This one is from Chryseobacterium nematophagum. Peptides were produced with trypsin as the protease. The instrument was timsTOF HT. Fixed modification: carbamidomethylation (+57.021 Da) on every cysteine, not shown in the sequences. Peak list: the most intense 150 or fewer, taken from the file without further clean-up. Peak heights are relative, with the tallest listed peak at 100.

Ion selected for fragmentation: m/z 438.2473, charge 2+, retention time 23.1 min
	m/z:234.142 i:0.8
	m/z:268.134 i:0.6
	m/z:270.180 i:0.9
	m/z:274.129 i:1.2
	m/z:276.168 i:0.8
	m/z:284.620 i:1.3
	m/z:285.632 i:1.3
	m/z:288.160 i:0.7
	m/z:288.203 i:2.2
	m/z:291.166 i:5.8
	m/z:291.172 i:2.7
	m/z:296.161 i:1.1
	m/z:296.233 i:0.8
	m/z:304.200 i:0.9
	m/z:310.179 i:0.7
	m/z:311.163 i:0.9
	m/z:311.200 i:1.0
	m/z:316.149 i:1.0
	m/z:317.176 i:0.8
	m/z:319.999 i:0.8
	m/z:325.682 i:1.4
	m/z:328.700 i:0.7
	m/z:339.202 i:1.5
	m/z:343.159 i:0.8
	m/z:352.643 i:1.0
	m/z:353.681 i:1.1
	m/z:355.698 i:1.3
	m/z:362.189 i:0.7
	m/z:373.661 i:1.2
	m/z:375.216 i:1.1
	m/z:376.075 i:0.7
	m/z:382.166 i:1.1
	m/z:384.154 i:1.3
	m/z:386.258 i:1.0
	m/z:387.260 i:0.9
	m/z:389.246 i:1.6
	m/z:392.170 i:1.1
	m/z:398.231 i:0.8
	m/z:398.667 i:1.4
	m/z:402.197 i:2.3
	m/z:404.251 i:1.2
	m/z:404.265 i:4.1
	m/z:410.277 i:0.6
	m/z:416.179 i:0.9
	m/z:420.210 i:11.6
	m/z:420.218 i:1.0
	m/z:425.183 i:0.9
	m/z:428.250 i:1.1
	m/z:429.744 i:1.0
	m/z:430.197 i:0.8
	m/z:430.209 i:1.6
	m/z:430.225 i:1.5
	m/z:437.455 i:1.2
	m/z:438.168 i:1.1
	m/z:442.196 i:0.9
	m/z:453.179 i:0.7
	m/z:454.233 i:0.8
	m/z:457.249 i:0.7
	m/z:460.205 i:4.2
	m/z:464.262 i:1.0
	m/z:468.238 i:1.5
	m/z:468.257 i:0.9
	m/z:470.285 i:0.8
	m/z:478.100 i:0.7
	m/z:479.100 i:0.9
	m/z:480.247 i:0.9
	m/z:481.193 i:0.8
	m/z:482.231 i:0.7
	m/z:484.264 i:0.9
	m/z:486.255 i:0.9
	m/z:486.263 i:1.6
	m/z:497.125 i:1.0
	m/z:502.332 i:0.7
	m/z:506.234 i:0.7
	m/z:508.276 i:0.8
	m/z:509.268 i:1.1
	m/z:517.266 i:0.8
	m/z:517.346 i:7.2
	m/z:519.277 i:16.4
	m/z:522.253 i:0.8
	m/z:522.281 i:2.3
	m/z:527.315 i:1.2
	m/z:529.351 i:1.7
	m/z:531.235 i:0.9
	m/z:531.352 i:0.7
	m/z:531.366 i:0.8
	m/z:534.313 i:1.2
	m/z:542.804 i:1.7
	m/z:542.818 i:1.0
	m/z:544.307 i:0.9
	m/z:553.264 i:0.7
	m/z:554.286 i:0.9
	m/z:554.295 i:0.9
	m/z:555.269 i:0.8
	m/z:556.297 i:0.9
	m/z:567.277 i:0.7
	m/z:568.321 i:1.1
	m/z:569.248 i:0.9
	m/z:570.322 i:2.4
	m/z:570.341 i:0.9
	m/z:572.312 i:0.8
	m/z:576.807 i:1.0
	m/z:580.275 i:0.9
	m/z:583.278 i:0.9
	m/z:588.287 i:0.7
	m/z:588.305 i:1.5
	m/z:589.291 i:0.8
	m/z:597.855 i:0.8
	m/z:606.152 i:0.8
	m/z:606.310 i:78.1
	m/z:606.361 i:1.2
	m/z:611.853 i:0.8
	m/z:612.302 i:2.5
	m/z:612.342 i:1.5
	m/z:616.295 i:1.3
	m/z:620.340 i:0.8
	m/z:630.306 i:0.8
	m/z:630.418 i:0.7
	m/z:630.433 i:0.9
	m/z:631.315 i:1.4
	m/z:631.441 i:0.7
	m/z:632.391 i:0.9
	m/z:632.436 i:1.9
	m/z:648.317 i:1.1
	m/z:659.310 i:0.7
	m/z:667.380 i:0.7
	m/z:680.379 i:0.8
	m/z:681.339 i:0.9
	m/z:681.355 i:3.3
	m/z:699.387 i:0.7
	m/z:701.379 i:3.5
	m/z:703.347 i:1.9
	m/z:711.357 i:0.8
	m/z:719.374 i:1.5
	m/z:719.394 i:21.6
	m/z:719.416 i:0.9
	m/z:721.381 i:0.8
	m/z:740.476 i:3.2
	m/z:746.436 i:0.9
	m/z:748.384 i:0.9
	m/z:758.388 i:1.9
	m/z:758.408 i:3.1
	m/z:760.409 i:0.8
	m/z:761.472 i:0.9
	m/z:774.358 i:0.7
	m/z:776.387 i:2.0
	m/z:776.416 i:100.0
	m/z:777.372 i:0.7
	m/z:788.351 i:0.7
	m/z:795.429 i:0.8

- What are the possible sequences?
  VGISVEGSK
Estimated confidence: 0.99

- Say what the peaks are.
  234.142 (y2) | 270.180 (b3) | 291.166 (y3) | 316.149 (int(SVE)) | 339.202 (b4-H2O) | 402.197 (y4-H2O) | 420.210 (y4) | 519.277 (y5) | 588.305 (y6-H2O) | 606.310 (y6) | 701.379 (y7-H2O) | 719.394 (y7) | 758.408 (y8-H2O) | 776.416 (y8)

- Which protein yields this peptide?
  Type IX secretion system protein PorV domain-containing protein (D1631_08170, A0A3M7LDE2), residues 256 to 264.

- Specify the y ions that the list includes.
  y2, y3, y4, y5, y6, y7 and y8.

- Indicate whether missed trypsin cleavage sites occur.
  It has none.